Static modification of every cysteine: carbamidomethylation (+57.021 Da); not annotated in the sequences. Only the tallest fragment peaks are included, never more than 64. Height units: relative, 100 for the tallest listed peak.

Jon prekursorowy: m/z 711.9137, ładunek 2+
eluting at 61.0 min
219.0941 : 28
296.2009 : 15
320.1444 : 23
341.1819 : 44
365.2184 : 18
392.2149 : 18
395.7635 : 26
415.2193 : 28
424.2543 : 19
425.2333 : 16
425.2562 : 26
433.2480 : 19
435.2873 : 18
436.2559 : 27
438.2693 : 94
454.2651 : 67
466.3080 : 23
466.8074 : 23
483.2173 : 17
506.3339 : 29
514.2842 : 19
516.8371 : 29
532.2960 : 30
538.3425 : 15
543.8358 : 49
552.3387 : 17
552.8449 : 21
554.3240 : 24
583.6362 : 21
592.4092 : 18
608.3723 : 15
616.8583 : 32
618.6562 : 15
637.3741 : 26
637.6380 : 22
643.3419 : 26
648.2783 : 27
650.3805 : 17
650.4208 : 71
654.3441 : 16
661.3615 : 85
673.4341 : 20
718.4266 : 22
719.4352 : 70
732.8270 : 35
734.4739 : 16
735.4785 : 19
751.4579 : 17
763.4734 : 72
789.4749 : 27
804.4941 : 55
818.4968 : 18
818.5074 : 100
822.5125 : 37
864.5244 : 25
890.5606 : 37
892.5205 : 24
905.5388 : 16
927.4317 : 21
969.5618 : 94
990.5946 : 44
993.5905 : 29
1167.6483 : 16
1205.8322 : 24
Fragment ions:
219.0941 y2 +AE
320.1444 y3 +T
532.2960 y5 +VL
969.5618 y9
341.1819 b4
454.2651 b5 +L
763.4734 b8 +PLV
990.5946 b10 +QV
415.2193 y4-H2O
514.2842 y5-H2O
436.2559 b5-H2O
735.4785 a8
438.2693 internal PLVQ
650.4208 internal PLVQVL
Proposed sequence: TAPALPLVQVLTAE - 99%
Modified residues: none
Elemental formula: C65H111N15O20
Theoretical neutral mass: 1421.8130 Da
Precursor error: -0.1 ppm
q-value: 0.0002
Protein: SURF1-like protein (surF1, A0A0H3CD96)
Protein positions: 52-65
Species: Caulobacter vibrioides
Neutral mass: 1421.813 Da
Cleavage: one end was not made by the enzyme

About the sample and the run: Material from Caulobacter vibrioides NA1000 was analysed. Recorded for this sample: strain: NA1000; medium: PYE. Digestion was done with trypsin. Instrument = timsTOF Pro.